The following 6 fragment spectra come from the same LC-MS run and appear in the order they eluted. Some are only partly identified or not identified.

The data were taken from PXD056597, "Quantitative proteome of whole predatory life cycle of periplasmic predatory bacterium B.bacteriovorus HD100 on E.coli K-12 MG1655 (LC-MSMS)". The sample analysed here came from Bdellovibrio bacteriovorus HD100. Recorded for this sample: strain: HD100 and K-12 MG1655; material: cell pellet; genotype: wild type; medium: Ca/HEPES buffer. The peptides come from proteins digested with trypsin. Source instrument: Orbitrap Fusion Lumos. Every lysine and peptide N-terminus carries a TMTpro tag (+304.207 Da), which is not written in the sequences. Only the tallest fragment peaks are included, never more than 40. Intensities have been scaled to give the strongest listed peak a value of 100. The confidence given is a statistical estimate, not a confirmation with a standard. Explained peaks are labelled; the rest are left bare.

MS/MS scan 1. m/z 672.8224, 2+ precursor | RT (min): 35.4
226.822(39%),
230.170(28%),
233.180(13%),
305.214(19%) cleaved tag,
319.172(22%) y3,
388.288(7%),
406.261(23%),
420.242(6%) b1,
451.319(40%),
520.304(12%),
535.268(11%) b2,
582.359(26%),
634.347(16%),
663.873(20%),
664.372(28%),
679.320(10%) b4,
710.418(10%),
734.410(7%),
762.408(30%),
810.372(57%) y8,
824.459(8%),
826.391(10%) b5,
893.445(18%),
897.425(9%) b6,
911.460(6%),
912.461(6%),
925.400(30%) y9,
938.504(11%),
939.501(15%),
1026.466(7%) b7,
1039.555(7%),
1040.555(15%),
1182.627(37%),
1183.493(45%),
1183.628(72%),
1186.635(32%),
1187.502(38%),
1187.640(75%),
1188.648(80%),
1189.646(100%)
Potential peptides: {"DDGSFAEGSR": 0.99}

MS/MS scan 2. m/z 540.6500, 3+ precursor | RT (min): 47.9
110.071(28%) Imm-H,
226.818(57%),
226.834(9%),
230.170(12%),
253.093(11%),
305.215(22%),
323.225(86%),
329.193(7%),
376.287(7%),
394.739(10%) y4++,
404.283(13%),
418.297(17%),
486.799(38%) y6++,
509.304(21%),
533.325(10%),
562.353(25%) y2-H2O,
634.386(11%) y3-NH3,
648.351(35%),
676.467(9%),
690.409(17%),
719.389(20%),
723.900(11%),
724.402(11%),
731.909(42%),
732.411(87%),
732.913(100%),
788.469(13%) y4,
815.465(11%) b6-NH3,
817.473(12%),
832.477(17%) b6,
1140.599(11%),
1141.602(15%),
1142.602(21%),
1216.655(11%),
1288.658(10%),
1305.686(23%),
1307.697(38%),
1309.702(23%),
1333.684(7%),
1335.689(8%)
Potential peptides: {"NSAAIAHAEK": 0.60, "other": 0.40}

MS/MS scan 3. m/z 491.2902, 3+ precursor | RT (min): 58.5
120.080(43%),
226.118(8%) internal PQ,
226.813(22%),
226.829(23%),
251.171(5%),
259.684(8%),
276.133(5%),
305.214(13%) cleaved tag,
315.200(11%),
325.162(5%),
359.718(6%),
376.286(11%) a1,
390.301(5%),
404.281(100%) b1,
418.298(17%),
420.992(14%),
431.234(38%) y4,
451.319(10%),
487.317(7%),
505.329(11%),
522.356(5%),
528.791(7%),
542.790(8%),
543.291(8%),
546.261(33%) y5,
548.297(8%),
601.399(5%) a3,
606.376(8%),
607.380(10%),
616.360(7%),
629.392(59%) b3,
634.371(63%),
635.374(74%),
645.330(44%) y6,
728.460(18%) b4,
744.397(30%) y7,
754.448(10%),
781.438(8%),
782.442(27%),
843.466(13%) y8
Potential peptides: {"VPQVVVDAQGR": 0.99}

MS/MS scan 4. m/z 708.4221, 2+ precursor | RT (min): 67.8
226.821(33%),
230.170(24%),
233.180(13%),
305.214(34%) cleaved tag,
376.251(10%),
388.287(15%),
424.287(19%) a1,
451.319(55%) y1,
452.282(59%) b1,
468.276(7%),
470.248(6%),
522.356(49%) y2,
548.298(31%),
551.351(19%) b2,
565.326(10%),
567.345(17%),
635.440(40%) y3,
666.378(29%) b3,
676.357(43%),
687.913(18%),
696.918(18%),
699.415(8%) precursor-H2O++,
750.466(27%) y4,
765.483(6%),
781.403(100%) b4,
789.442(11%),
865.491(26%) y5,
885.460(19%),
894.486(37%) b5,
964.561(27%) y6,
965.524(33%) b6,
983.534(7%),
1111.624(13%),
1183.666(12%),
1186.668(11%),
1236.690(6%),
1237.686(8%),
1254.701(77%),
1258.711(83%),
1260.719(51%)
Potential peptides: {"FVDDIAK": 0.99}

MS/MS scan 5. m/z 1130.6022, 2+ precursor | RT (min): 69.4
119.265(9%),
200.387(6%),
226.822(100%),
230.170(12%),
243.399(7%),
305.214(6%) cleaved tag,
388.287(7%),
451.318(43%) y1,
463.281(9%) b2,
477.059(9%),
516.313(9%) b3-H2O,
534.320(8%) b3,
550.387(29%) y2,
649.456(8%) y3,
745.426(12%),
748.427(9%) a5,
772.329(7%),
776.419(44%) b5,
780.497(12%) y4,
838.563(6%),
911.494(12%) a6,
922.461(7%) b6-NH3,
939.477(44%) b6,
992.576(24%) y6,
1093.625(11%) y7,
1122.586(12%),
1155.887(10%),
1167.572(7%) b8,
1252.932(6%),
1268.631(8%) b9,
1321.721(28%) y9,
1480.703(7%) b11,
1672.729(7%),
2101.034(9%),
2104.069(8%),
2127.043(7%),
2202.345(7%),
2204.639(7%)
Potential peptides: {"GTANQYPMTPDMVVK": 0.99}

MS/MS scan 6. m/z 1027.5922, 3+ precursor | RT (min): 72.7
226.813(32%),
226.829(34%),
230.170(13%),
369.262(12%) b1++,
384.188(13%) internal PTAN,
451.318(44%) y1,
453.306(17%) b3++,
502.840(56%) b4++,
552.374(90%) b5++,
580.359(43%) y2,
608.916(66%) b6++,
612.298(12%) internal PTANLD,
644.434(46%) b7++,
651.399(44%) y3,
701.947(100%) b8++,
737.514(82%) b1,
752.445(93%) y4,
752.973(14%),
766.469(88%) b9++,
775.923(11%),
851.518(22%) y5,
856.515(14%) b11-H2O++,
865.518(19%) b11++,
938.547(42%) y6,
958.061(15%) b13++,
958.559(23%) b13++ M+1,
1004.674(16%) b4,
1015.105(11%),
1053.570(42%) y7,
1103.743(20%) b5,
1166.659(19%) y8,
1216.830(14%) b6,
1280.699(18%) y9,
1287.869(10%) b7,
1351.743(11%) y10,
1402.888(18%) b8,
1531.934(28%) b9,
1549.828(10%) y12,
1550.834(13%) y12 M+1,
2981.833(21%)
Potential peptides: {"KPAVVLADEPTANLDSVTAEK": 0.99}